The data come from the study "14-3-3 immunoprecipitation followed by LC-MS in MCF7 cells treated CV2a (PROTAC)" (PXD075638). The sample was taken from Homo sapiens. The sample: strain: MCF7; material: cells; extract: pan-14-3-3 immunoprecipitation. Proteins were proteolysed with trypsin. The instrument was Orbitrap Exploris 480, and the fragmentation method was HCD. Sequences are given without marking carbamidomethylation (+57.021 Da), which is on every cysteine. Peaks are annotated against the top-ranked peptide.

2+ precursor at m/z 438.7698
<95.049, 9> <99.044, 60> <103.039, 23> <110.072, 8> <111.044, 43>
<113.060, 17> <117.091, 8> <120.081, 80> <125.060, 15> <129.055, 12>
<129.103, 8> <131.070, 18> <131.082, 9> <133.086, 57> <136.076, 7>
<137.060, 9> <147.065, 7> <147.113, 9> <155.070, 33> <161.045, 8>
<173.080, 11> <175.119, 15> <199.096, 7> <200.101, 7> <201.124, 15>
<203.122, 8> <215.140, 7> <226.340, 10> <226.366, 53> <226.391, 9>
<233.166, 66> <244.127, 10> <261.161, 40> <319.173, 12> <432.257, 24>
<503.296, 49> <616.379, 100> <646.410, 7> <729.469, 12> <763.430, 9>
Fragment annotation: [(175.119, "y1+ +R"), (319.173, "y3+ +GS"), (432.257, "y4+ +L"), (503.296, "y5+ +A"), (616.379, "y6+ +L"), (729.469, "y7+ +L"), (261.161, "b2+ +FL"), (233.166, "a2+"), (120.081, "imm. F")]
Interpretation: FLLALGSR [probable]; or FLIGKGGGK [unlikely]
More than one peptide fits the precursor and some of the fragments.
Elemental formula: C41H69N11O10
Theoretical neutral mass: 875.5229 Da
Mass error: +2.5 ppm
Stretches of unproven order: G6-S7